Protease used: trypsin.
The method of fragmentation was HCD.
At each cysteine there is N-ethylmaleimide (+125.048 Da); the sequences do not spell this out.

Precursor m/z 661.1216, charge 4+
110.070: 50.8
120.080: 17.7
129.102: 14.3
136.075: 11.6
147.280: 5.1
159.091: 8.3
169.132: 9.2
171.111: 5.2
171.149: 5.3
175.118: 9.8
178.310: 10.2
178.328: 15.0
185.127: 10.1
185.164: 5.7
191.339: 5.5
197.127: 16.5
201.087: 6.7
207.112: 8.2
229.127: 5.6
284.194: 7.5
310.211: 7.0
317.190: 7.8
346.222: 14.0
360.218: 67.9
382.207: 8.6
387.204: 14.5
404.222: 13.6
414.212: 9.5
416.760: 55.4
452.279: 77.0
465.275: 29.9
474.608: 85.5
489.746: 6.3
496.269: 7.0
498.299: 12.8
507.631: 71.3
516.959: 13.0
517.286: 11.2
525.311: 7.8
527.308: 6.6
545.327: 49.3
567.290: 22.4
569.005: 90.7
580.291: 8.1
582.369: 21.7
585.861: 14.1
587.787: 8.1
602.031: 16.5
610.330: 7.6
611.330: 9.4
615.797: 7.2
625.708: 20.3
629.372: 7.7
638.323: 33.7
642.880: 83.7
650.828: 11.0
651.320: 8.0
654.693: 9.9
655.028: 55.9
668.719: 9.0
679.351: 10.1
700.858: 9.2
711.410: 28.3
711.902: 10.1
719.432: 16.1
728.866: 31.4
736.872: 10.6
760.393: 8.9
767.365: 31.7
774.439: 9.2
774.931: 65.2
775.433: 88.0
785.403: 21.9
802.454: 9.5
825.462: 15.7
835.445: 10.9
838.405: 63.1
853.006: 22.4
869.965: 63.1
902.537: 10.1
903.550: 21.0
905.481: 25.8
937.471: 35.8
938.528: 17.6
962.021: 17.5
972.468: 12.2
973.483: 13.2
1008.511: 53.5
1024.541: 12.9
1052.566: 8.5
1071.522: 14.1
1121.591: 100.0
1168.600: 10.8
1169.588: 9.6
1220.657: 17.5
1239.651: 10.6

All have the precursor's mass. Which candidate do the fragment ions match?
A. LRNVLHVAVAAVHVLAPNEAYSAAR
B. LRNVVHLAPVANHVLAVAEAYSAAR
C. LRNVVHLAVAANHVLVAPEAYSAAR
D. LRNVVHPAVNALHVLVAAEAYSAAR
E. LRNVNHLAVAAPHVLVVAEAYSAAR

B, sequence LRNVVHLAPVANHVLAVAEAYSAAR. b and y ion matches: 13 for A, 32 for B, 17 for C, 23 for D and 14 for E.

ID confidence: 99%
Identified fragments: 110.070 imm. H, 136.075 imm. Y, 169.132 int(PV-CO), 171.111 int(VA), 175.118 y1, 185.127 int(LA), 197.127 int(PV), 201.087 int(AE), 229.127 y2-NH3, 284.194 int(VLA), 317.190 y3, 360.218 b6^2+, 382.207 int(PVAN), 387.204 y4-NH3, 404.222 y4, 416.760 b7^2+, 452.279 b8^2+, 474.608 b13^3+, 507.631 b14^3+, 545.327 b15^3+, 567.290 y5, 569.005 b16^3+, 582.369 b5, 585.861 b11^2+, 602.031 b17^3+, 625.708 b18^3+, 638.323 y6, 642.880 b12^2+, 668.719 b19^3+, 711.410 b13^2+, 719.432 b6, 767.365 y7, 838.405 y8, 853.006 b16^2+, 869.965 y17^2+, 902.537 b17^2+, 903.550 b8, 905.481 y18^2+, 937.471 y9, 962.021 y19^2+, 1008.511 y10, 1121.591 y11, 1220.657 y12